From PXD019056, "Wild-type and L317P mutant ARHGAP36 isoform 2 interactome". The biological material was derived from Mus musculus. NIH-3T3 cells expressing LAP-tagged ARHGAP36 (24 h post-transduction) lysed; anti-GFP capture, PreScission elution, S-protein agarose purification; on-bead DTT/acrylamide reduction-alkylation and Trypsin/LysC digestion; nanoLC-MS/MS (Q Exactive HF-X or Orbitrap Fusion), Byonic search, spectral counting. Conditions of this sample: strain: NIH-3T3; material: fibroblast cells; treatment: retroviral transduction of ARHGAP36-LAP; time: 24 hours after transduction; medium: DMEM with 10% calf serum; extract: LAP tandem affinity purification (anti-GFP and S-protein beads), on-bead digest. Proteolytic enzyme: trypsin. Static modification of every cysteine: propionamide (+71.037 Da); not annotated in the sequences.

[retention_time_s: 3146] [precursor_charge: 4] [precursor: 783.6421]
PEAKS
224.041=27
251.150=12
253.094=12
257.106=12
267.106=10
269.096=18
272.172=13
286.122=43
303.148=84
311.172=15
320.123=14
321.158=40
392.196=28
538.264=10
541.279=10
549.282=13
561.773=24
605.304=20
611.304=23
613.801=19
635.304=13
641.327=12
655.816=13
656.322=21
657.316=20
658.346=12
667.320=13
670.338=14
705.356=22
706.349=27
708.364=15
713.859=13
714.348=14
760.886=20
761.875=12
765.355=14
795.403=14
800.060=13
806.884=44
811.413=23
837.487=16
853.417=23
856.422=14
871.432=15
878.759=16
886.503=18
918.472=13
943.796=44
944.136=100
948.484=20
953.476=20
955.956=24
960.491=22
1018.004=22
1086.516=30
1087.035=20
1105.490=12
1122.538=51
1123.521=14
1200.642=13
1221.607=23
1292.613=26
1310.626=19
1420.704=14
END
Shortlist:
  CKPVNTFVHESLADVQAVCSQKNVACK (firm)
Mods: only the fixed ones
Theoretical neutral mass: 3130.5362 Da
Error: +1.0 ppm
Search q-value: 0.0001
Source protein: Ribonuclease pancreatic (RNASE1, P61823)
Position in protein: 66-92
Taxon: Bos taurus
Explained peaks:
- y2 +CK, 321.158
- y3 +A, 392.196
- y5 +NV, 605.304
- y8 +SQK, 948.484
- y9 +C, 1122.538
- y9(2+), 561.773
- y10 +V, 1221.607
- y10(2+), 611.304
- y12 +QA, 1420.704
- y15(2+) +ADV, 853.417
- y17(2+) +SL, 953.476
- y18(2+) +E, 1018.004
- y19(2+) +H, 1086.516
- y25(3+), 943.796
- b2 +CK, 303.148
- b6, 714.348
- b8 +FV, 960.491
- b9(2+) +H, 549.282
- b10(2+) +E, 613.801
- b11(2+) +S, 657.316
- b12(2+) +L, 713.859
- b14(2+) +AD, 806.884
- b14(3+), 538.264
- b15(2+) +V, 856.422
- b2-17, 286.122
- b12-17(2+), 705.356
- int. HE, 267.106
- int. PVN, 311.172
- y25(3+) 13C, 944.136